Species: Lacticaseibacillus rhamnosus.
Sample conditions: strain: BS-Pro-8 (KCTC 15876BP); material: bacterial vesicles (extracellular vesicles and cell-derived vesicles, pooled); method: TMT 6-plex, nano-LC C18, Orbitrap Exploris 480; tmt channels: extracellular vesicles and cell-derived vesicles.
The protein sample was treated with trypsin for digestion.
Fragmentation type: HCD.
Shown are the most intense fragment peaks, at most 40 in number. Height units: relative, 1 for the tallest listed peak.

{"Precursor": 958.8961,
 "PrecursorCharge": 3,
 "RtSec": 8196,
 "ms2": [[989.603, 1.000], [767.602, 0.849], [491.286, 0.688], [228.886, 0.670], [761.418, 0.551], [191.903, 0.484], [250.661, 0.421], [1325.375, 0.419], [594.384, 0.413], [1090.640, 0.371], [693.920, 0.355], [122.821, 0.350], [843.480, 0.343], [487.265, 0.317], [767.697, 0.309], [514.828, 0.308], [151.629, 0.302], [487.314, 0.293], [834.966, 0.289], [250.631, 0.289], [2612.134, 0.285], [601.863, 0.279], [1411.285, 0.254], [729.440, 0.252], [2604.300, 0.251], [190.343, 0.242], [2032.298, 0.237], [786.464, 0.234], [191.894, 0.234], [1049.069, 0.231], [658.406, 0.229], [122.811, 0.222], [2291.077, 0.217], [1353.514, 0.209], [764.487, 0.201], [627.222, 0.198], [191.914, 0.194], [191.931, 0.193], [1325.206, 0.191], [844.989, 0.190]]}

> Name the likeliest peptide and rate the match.
[TMT6plex]-K[TMT6plex]VLNDSSIAANNVTPQGLFAK[TMT6plex] (0.99)

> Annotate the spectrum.
y7 989.603 | y3 594.384 | y8 1090.640 | b9++ 693.920 | b12++ 843.480 | b5++ 514.828 | b12-NH3++ 834.966 | b7++ 601.863 | b10++ 729.440 | b11++ 786.464 | b8++ 658.406 | y5 764.487

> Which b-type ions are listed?
b5, b7, b8, b9, b10, b11 and b12.

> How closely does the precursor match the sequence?
The theoretical m/z is 958.8934, which gives an error of +2.8 ppm.